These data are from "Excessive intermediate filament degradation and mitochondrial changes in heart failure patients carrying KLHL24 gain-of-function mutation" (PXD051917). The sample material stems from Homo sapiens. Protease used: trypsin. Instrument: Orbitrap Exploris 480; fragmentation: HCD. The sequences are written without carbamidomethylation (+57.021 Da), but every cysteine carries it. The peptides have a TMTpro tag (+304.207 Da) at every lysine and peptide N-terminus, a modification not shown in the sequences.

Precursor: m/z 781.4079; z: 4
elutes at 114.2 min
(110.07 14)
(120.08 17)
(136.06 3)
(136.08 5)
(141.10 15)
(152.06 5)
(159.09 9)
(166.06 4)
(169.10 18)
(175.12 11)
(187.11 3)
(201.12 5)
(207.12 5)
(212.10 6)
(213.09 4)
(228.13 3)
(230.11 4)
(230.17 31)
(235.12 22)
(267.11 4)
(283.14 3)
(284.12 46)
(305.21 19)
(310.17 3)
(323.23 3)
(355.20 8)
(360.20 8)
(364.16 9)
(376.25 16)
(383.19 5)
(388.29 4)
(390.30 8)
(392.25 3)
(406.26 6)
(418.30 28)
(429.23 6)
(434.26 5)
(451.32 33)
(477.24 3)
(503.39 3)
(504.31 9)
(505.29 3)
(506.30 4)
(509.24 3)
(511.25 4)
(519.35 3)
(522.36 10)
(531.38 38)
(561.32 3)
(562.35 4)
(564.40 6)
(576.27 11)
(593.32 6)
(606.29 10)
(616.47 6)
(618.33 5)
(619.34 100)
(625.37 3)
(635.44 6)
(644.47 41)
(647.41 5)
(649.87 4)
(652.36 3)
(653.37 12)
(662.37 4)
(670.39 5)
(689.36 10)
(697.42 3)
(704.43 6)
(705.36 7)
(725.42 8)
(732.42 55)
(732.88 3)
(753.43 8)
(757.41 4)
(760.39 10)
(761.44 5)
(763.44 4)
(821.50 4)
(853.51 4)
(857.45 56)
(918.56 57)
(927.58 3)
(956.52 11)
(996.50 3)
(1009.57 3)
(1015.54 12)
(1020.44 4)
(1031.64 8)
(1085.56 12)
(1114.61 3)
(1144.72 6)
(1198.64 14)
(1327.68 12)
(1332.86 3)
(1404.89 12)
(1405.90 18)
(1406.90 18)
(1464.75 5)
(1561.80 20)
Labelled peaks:
* 110.07 = immonium H
* 120.08 = immonium F
* 175.12 = y1
* 284.12 = int(PAD)
* 305.21 = intact tag
* 360.20 = y3
* 364.16 = int(PHE)
* 376.25 = b1
* 383.19 = int(PADV)
* 429.23 = y8(2+)
* 477.24 = int(PHEL)
* 504.31 = b2
* 509.24 = int(HELE)
* 511.25 = int(PADVQ)
* 576.27 = y5
* 606.29 = int(PHELE)
* 619.34 = b3
* 689.36 = y6
* 704.43 = a4
* 705.36 = int(PHELEV)
* 732.42 = b4
* 732.88 = y13(2+)
* 760.39 = y7
* 857.45 = y8
* 956.52 = y9
* 996.50 = y18-NH3(2+)
* 1015.54 = b7
* 1085.56 = y10
* 1114.61 = b8
* 1198.64 = y11
* 1327.68 = y12
* 1464.75 = y13
Match: AQDLPADVQTAFPHELEVPALSEGQR
Match confidence: 99%
Alternatives: none
Mods: only the fixed ones
Formula: C131[13C]7H217N35[15N]2O45
Calculated mass: 3121.6005 Da
Precursor mass error: +0.6 ppm
Cleavages seen: 17 of 25
Protein: Peroxisomal ATPase PEX6 (PEX6, Q13608)
Residues: 576-601
Taxon: Homo sapiens
Stretches of unproven order: P5-D7, Q9-P13, S22-E23, G24-Q25